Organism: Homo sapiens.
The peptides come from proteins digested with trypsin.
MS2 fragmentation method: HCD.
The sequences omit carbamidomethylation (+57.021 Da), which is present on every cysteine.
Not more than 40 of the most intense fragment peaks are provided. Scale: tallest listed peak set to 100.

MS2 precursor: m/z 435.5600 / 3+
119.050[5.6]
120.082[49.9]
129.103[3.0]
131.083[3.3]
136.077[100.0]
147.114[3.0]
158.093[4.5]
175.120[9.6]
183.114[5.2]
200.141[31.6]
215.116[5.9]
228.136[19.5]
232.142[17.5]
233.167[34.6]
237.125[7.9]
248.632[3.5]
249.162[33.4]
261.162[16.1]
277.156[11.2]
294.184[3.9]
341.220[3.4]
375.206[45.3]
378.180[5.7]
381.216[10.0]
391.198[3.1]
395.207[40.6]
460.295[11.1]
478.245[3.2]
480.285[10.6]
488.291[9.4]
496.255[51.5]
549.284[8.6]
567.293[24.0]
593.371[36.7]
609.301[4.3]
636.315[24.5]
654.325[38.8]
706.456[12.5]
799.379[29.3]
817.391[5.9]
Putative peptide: FLNIYSATYGR (confidence 0.99)
Molecular formula: C61H89N15O17 | Matched intensity: 86% | Source protein: Protein eva-1 homolog C (EVA1C, P58658) | Neutral mass: 1303.658 Da | Residues the ladder does not order: F1-L2
Annotation:
* 175.12 = y(1)+
* 232.14 = y(2)+
* 395.21 = y(3)+
* 496.26 = y(4)+
* 248.63 = y(4)++
* 567.29 = y(5)+
* 654.33 = y(6)+
* 817.39 = y(7)+
* 261.16 = b(2)+
* 375.21 = b(3)+
* 488.29 = b(4)+
* 158.09 = y(1)-NH3+
* 215.12 = y(2)-NH3+
* 378.18 = y(3)-NH3+
* 478.25 = y(4)-H2O+
* 549.28 = y(5)-H2O+
* 636.32 = y(6)-H2O+
* 799.38 = y(7)-H2O+
* 233.17 = a(2)+
* 460.30 = a(4)+
* 200.14 = internal LN-CO
* 228.14 = internal LN
* 249.16 = internal IY-CO
* 277.16 = internal IY
* 341.22 = internal LNI
* 391.20 = internal NIY
* 120.08 = imm F
* 136.08 = imm Y